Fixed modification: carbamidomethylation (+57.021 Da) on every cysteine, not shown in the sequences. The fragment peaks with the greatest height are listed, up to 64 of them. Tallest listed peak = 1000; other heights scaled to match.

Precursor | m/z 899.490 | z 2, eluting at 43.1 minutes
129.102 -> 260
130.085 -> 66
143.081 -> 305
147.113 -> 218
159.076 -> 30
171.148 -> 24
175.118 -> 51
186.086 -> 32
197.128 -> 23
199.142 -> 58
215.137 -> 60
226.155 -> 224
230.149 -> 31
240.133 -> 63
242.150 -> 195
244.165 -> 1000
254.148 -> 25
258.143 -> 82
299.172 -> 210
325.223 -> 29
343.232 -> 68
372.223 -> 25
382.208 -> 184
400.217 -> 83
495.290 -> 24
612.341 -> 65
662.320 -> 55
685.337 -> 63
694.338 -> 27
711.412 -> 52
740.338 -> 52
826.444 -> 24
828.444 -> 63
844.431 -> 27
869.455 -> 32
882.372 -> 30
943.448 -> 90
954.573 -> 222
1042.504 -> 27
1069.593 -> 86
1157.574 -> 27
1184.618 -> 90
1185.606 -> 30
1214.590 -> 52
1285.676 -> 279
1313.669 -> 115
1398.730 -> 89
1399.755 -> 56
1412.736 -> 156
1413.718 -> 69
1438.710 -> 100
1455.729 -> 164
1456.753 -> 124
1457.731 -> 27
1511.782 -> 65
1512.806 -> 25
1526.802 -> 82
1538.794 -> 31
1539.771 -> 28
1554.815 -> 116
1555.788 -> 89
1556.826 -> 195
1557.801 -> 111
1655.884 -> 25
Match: [+43.0058]-VVGTITDDVRVQEVPK (confident)
Elemental formula: C77H132N22O27
Theoretical neutral mass: 1796.9632 Da
Explained intensity: 71%
Cleavages seen: 11 of 15
Taxon: Homo sapiens
Observed mass: 1796.965 Da
Order not fixed by the main ion series: V9-E13
Matched peaks: 244.165: y2+ | 143.081: b1+ | 1285.676: y11+ | 129.102: y1-H2O+ | 226.155: y2-H2O+ | 954.573: y8+ | 147.113: y1+ | 299.172: b3+ | 242.150: b2+ | 1556.826: y14+ | 382.208: b4-H2O+ | 1455.729: b13+ | 1554.815: b14+ | 1438.710: b13-NH3+ | 1184.618: y10+ | 1069.593: y9+ | 400.217: b4+ | 258.143: internal-VGT | 343.232: y3+ | 130.085: y1-NH3+ | 240.133: internal-VGT-H2O | 828.444: y15++ | 215.137: internal-TI | 1538.794: y14-H2O+ | 159.076: internal-GT | 325.223: y3-H2O+ | 1539.771: y14-NH3+ | 372.223: a4+ | 1655.884: y15+ | 826.444: b15++ | 495.290: b5-H2O+ | 197.128: internal-VP

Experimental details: Derived from Homo sapiens. Recorded for this sample: material: lung tissue; clinical group: lung squamous cell carcinoma tumor; method: label-free LC-MS/MS, Q Exactive, basic reversed-phase fractionation; fraction: bRPLC fraction 12. Ions fragmented via HCD.